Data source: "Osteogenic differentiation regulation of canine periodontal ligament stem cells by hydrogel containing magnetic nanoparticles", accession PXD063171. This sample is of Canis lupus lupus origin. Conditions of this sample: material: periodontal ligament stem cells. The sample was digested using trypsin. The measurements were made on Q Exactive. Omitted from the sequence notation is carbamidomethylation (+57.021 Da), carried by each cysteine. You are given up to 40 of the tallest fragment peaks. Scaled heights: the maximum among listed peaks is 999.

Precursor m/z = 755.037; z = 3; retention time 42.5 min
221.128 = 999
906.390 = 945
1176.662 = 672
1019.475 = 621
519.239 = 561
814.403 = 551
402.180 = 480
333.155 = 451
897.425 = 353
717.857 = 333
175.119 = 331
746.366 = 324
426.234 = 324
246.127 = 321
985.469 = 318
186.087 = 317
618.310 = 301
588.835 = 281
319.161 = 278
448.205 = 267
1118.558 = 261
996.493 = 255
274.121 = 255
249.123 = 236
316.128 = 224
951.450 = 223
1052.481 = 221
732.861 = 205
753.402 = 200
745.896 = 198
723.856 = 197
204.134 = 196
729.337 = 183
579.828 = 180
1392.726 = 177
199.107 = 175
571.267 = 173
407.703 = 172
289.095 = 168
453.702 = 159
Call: TFPTINPSTGEVICQVAEGDK
Match probability: 90%
Next best: none
PTMs: only the fixed ones
Formula: C97H155N25O35S
Matched intensity: 55%
Observed mass: 2262.089 Da
Order taken from the database: T1-F2, P3-E11, G19-K21
Peak annotations:
internal-PT	199.107
a(2)	221.128
internal-IC-CO	246.127
b(2)	249.123
internal-IC	274.121
internal-CQ	289.095
y(3)	319.161
internal-ICQ	402.180
internal-PTIN	426.234
y(4)	448.205
y(8)++	453.702
y(5)	519.239
internal-PSTGEV	571.267
y(6)	618.310
y(7)-NH3	729.337
y(7)	746.366
b(7)-H2O	753.402
y(8)	906.390
y(9)	1019.475
y(10)	1118.558